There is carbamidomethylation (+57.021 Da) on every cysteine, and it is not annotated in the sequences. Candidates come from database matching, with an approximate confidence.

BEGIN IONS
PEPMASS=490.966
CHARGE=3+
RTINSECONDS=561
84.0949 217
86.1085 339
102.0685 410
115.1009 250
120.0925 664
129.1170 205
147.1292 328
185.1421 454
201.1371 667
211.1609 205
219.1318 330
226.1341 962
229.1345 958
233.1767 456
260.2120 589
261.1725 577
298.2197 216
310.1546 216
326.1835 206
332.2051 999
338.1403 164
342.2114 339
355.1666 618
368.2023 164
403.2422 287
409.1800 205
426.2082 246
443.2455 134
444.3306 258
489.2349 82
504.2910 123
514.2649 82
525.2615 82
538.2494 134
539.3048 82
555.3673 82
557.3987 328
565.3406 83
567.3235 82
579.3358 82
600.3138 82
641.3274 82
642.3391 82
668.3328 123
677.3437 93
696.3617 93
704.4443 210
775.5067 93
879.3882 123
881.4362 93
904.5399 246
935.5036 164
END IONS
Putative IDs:
#1 VELPQEAFLAILK (confidence 90%)
Elemental formula: C70H115N15O19 | Calculated mass: 1469.8494 Da | Matched intensity: 12% | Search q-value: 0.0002 | Organism: Helicobacter pylori | Neutral mass: 1469.876 Da | Residues whose order the peaks leave open: V1-L3, P4-Q5, A10-K13
Assignments: 342.2114 (b3+) | 444.3306 (y4+) | 557.3987 (y5+) | 565.3406 (y10++) | 567.3235 (b5+) | 696.3617 (b6+) | 704.4443 (y6+) | 775.5067 (y7+) | 904.5399 (y8+)

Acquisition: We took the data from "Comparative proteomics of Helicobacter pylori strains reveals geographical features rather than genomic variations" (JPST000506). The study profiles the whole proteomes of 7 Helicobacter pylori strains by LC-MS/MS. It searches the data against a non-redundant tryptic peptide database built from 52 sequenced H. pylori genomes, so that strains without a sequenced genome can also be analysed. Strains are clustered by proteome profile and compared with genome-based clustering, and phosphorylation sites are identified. Sample conditions: organism: Helicobacter pylori. The enzyme used for digestion was trypsin.